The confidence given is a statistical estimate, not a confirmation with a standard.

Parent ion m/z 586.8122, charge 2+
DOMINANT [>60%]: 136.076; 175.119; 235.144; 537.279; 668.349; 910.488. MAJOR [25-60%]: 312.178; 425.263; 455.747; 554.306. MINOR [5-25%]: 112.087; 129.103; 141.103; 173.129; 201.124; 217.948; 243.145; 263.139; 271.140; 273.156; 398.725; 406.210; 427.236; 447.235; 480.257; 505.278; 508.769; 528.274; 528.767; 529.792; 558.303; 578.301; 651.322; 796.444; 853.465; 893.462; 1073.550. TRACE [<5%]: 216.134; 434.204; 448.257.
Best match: VYK(gg)NELHR (prob. 99%)
Elemental formula: C51H81N17O15; Theoretical neutral mass: 1171.6098 Da; Precursor error: +0.0 ppm; Bond coverage: 7 of 7; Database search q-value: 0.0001; Organism: Homo sapiens; Neutral mass: 1171.610 Da; Order not shown by the fragments: none
Interpreted peaks: 668.349 y5; 136.076 immonium Y; 235.144 a2; 910.488 y6; 175.119 y1; 537.279 y7++; 455.747 y6++; 312.178 y2; 425.263 y3; 554.306 y4; 505.278 b3; 1073.550 y7; 263.139 b2; 651.322 y5-NH3; 528.767 y7-NH3++; 893.462 y6-NH3; 406.210 int. YK(gg); 528.274 y7-H2O++; 447.235 y6-NH3++; 578.301 precursor-NH3++; 112.087 immonium R-NH3

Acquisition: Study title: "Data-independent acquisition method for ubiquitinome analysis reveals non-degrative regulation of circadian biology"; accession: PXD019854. Taxon: Homo sapiens. The study develops a data-independent acquisition workflow for antibody-enriched diGly (ubiquitin remnant) peptides and applies it to TNF signaling and the circadian ubiquitinome in human cell lines. The sample: strain: U2OS; material: cells; treatment: MG132 (proteasome inhibitor); dose: 10 µM; time: 4 h; medium: DMEM with 10% fetal bovine serum; extract: diGly (K-ε-GG) antibody enrichment; fraction: pool P1. Peptides were generated by digestion with trypsin. Instrument used: Q Exactive. Fragmentation used: HCD.